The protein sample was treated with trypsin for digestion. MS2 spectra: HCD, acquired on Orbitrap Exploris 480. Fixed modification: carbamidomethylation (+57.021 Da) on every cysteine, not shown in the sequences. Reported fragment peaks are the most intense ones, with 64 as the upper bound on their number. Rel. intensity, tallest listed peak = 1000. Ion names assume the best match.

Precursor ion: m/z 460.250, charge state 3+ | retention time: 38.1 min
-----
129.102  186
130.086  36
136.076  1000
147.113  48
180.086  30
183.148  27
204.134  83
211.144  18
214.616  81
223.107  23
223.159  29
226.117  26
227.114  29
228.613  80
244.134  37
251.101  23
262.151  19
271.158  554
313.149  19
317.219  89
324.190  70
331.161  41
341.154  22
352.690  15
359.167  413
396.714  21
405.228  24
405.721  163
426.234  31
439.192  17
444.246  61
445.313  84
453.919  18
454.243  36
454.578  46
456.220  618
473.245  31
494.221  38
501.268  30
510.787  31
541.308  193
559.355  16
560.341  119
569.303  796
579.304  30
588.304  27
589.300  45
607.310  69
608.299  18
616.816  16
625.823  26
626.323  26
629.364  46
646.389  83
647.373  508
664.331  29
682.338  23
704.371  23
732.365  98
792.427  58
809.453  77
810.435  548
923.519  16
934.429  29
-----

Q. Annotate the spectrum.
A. 147.113 (y1), 204.134 (y2), 317.219 (y3), 445.313 (y4), 223.159 (y4^2), 560.341 (y5), 647.373 (y6), 324.190 (y6^2), 810.435 (y7), 405.721 (y7^2), 923.519 (y8), 510.787 (y9^2), 359.167 (b3), 180.086 (b3^2), 456.220 (b4), 228.613 (b4^2), 569.303 (b5), 732.365 (b6), 934.429 (b8), 588.304 (b10^2), 616.816 (b11^2), 129.102 (y1-18), 130.086 (y1-17), 629.364 (y6-18), 792.427 (y7-18), 396.714 (y7-18^2), 227.114 (b2-17), 341.154 (b3-18), 439.192 (b4-17), 579.304 (b10-18^2), 608.299 (b11-17^2), 541.308 (a5), 704.371 (a6), 454.243 (precursor-18^3), 454.578 (precursor-17^3), 183.148 (int. PI-28), 211.144 (int. PI), 223.107 (int. YS-28), 251.101 (int. YS), 313.149 (int. SN[+0.9840]K-18), 331.161 (int. SN[+0.9840]K), 444.246 (int. SN[+0.9840]KL), 494.221 (int. YSN[+0.9840]K), 136.076 (imm. Y)

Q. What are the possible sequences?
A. SRDPIYSN[+0.9840]KLGK (99%)

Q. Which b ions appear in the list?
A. b3, b4, b5, b6, b8, b10 and b11.